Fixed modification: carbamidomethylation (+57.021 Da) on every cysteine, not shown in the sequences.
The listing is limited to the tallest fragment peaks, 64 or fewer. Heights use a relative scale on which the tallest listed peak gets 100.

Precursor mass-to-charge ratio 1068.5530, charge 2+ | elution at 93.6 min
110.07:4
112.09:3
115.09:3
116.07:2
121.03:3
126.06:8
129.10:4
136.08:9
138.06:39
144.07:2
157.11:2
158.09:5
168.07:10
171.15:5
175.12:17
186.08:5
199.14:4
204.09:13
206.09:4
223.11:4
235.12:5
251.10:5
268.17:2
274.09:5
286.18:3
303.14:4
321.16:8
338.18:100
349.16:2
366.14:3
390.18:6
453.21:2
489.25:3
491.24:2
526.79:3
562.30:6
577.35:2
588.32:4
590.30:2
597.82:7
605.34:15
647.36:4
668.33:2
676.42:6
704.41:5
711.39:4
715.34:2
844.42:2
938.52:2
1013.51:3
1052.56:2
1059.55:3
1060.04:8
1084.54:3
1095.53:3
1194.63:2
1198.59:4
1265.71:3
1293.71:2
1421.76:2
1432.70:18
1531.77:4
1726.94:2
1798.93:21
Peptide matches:
* VVSYRVPHNAAVQVYDYR, probability 99%
PTMs: none
Backbone bonds with an ion: 14 of 17
Protein: Major vault protein (MVP, Q14764)
Neutral mass: 2135.091 Da
Labelled peaks: {"y2": 338.18, "b16": 1798.93, "y12": 1432.70, "y1": 175.12, "b5": 605.34, "Imm-Y": 136.08, "parent-NH3^2+": 1060.04, "y2-NH3": 321.16, "b11^2+": 597.82, "b10^2+": 562.30, "a6": 676.42, "b6": 704.41, "internal SY": 251.10, "a2": 171.15, "y1-NH3": 158.09, "internal PH": 235.12, "internal SY-CO": 223.11, "b5-NH3": 588.32, "Imm-H": 110.07, "y13": 1531.77, "b2": 199.14, "b12^2+": 647.36, "y10": 1198.59, "b13^2+": 711.39, "b9^2+": 526.79, "parent-H2O^2+": 1059.55, "y9": 1084.54, "a12": 1265.71, "Imm-R-NH3": 112.09, "b3": 286.18, "y8": 1013.51, "y1-H2O": 157.11, "internal PHNAAV": 590.30, "b11": 1194.63, "b12": 1293.71, "b8": 938.52, "b9": 1052.56, "a5": 577.35, "internal PHNAA": 491.24, "b3-H2O": 268.17, "y11^2+": 668.33, "y3": 453.21, "internal PHN": 349.16, "b13": 1421.76, "y5": 715.34}

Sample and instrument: The sample originates from Homo sapiens. Sample details: material: peripheral blood mononuclear cells; treatment: untreated control; extract: cytoplasmic proteins; method: LC-MS/MS, Q Exactive. Cleavage enzyme: trypsin. Dissociation method: HCD.